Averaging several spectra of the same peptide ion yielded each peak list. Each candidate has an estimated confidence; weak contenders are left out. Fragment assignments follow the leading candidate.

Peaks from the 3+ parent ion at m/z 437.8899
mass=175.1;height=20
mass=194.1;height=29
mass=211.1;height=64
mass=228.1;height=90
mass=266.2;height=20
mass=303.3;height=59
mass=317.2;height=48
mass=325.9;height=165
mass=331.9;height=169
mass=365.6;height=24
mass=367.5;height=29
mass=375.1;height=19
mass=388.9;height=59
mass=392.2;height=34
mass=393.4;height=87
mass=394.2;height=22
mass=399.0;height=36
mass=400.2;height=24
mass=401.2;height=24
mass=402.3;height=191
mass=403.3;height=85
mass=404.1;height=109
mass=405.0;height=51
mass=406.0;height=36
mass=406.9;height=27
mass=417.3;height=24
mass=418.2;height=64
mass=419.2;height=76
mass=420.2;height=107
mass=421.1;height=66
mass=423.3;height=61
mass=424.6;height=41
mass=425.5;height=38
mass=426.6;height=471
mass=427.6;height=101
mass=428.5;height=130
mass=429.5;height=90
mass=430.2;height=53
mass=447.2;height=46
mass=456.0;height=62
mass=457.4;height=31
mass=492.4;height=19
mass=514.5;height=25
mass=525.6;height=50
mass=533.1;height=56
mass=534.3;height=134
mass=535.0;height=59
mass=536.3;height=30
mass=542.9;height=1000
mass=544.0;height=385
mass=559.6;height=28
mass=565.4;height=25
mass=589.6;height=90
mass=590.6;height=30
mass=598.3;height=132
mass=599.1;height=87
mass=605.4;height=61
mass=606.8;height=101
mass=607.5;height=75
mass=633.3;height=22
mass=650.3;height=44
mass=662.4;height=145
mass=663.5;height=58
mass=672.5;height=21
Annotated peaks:
- y1 +R, 175.1
- y2 +Q, 303.3
- y3 +V, 402.3
- y4 +Y, 565.4
- y5 +P, 662.4
- y5++, 331.9
- y9++, 542.9
- y10++ +Q, 606.8
- b2 +VQ, 228.1
- b5 +GNH, 536.3
- b6 +N, 650.3
- b6++, 325.9
- y5 iso1, 663.5
What it could be: {"VQGNHNPYVQR": "confident, 99%"}
PTMs: none | Theoretical neutral mass: 1310.6480 Da | Intensity explained: 37% | Protein's organism: Escherichia coli

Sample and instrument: The sample is from Escherichia coli. For these spectra the fragmentation method was CID. Fragment m/z values are accurate only to about 0.5.